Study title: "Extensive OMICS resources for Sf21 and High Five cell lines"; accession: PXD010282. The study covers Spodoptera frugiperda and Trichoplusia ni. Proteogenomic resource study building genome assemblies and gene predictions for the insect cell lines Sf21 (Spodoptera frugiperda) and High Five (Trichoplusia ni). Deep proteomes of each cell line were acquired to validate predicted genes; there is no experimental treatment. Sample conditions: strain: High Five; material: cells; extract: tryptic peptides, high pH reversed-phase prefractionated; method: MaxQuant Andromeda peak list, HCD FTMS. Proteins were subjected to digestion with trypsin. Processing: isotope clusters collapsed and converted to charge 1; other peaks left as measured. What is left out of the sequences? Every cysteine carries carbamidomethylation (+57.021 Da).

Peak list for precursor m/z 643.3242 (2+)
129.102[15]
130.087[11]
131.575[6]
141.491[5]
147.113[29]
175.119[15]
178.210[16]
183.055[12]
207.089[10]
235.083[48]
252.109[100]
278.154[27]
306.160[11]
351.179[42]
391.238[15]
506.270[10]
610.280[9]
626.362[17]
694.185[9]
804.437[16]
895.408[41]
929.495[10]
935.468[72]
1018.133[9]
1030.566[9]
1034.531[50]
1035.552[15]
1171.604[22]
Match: NHVMQAVDIMK (prob. 99%)
Modified residues: none
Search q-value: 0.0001
Species: Trichoplusia ni
Observed mass: 1284.634 Da
Assigned peaks:
* 129.102 = y_1-H2O
* 130.087 = y_1-NH3
* 147.113 = y_1
* 235.083 = b_2-NH3
* 252.109 = b_2
* 278.154 = y_2
* 351.179 = b_3
* 391.238 = y_3
* 506.270 = y_4
* 610.280 = b_5
* 804.437 = y_7
* 895.408 = b_8
* 935.468 = y_8
* 1034.531 = y_9
* 1171.604 = y_10